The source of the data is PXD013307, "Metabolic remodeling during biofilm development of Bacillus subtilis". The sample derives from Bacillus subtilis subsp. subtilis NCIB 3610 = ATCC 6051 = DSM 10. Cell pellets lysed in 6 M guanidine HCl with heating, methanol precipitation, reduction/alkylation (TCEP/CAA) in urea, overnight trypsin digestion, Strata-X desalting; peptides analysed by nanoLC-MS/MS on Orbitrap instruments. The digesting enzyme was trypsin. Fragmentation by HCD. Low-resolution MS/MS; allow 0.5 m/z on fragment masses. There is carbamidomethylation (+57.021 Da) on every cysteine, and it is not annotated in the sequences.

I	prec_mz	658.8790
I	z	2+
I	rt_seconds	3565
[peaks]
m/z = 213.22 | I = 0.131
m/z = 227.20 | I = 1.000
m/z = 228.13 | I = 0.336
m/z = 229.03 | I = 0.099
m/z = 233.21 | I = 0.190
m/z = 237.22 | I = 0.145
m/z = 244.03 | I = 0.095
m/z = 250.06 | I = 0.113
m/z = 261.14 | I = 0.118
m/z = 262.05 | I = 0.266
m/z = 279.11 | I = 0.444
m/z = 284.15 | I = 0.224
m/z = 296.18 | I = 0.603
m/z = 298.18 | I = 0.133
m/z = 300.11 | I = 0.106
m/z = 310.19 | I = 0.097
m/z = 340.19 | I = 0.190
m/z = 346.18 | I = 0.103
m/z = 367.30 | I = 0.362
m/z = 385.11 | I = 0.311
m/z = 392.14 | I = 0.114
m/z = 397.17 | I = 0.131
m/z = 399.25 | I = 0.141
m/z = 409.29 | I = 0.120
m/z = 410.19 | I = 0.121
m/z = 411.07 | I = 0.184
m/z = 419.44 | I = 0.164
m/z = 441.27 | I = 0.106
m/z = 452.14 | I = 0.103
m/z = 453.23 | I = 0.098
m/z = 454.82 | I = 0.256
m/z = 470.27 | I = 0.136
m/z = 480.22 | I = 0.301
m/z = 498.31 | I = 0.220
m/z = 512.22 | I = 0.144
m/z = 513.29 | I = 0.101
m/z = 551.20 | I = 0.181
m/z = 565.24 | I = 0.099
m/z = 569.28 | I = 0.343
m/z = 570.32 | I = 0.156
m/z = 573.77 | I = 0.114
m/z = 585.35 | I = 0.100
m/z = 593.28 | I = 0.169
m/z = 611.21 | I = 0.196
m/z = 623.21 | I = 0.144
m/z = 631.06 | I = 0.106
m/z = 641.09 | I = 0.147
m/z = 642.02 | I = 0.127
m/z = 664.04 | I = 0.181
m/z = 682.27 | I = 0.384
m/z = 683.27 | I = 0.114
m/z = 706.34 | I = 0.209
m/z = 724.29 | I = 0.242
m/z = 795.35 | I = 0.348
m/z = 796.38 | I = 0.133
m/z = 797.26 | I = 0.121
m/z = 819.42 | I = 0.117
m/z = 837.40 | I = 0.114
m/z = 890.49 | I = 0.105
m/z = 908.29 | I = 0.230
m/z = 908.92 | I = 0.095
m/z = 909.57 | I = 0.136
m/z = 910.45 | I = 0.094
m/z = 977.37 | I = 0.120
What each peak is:
y2 296.18
y4 480.22
y5 593.28
y9 977.37
b2 227.20
b3 340.19
b6 623.21
b7 724.29
b8 837.40
y3-NH3 392.14
b7-H2O 706.34
b8-H2O 819.42
b9-H2O 890.49
y3 or a4 409.29
Peptide candidates: {"IILPDATIALNY": "99%"}
Molecular formula: C62H101N13O18
Theoretical neutral mass: 1315.7388 Da
Backbone bonds with an ion: 6 of 11
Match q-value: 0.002
Protein match: Adenylosuccinate lyase (purB, P12047)
Protein positions: 311-322
Taxon: Bacillus subtilis